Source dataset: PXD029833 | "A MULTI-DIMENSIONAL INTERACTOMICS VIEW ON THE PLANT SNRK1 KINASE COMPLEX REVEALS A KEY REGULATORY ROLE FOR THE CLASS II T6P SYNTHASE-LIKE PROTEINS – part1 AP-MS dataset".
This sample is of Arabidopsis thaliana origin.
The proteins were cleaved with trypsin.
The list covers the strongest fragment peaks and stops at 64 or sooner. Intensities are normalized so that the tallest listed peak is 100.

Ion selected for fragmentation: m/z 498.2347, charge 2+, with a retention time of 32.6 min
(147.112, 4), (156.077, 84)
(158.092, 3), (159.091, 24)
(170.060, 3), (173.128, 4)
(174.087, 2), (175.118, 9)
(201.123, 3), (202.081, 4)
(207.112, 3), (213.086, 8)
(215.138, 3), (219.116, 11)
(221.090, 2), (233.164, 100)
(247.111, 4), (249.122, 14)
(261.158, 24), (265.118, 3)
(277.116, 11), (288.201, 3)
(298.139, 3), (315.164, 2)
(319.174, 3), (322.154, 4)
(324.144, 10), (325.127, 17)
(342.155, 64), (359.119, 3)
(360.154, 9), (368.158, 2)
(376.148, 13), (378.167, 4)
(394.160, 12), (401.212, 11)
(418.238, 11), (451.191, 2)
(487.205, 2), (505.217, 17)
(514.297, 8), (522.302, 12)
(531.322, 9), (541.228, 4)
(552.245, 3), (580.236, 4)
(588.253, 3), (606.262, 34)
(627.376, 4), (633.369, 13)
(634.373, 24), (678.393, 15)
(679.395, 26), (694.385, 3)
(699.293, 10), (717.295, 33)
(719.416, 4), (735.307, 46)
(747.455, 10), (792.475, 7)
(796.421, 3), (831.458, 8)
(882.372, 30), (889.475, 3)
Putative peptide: LFETYWH
Confidence: confident
Mods: none; Molecular formula: C50H62N10O12; Calculated monoisotopic mass: 994.4549 Da; Precursor mass error: -0.0 ppm; Intensity explained: 64%; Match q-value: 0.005
Peak annotations:
y1: 156.077
immonium W: 159.091
a2: 233.164
internal-FE-CO: 249.122
b2: 261.158
internal-TY: 265.118
internal-FE: 277.116
y2-H2O: 324.144
y2: 342.155
y5 2+: 368.158
internal-ETY-H2O: 376.148
internal-ETY: 394.160
y3-H2O: 487.205
y3: 505.217
internal-FETY: 541.228
internal-ETYW: 580.236
y4-H2O: 588.253
y4: 606.262
y5-H2O: 717.295
y5: 735.307
y6: 882.372